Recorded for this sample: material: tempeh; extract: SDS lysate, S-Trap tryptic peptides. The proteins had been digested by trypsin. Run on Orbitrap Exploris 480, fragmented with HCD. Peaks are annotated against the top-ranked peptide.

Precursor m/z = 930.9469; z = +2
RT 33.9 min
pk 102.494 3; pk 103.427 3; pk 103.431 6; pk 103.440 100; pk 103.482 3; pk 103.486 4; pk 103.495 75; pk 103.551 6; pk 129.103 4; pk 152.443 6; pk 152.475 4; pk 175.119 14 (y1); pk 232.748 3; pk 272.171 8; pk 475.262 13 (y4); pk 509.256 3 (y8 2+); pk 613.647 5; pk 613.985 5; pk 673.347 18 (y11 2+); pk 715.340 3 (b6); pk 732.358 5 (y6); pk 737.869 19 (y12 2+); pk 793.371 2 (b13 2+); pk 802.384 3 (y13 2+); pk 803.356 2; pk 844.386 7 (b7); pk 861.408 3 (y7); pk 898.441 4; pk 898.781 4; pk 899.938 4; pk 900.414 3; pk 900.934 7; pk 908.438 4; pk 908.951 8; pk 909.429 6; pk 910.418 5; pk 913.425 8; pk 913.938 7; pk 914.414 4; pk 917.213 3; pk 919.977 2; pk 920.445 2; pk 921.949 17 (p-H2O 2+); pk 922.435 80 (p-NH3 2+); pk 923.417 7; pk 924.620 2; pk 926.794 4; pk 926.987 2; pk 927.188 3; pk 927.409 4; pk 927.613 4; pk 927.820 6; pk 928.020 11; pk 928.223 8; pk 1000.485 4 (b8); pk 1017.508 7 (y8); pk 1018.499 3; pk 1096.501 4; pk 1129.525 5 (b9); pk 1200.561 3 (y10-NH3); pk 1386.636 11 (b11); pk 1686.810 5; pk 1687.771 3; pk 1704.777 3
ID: WAEEKAEREQEQATR
Reliability: 0.99
Mods: none
Chemical formula: C77H121N25O29
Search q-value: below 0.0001
Stretches of unproven order: W1-A2, K5-A6, Q10-E11, Q12-A13